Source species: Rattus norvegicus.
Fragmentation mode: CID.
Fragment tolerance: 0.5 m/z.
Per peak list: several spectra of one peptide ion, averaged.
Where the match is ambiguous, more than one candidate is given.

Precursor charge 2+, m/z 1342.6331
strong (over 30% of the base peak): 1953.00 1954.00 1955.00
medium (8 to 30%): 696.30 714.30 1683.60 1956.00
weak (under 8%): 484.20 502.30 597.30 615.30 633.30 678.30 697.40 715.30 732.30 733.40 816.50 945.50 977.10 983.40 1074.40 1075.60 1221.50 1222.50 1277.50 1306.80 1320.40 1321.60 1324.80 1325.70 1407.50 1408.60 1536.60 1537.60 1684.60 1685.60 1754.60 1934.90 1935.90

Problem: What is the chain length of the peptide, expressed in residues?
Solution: 22 residues.

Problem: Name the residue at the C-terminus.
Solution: K = lysine.

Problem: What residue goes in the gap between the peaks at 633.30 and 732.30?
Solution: Gap of 99.00 observed, consistent with residue mass 99.07 for valine (V).

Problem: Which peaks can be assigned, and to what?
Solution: 484.20 (y4-H2O) | 615.30 (b6-H2O) | 633.30 (b6) | 714.30 (b7-H2O) | 715.30 (b7-H2O iso1) | 732.30 (b7) | 733.40 (b7 iso1) | 816.50 (y6) | 945.50 (y7) | 983.40 (b10-H2O) | 1074.40 (y8) | 1075.60 (y8 iso1) | 1221.50 (y9) | 1222.50 (y9 iso1) | 1277.50 (b12) | 1407.50 (y10) | 1408.60 (y10 iso1) | 1536.60 (y11) | 1537.60 (y11 iso1) | 1683.60 (y12) | 1684.60 (y12 iso1) | 1934.90 (y15-H2O) | 1953.00 (y15) | 1954.00 (y15 iso1)

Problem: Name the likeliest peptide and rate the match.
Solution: STMTVLVPTAFEWFEEWQEEPK (confidence 99%)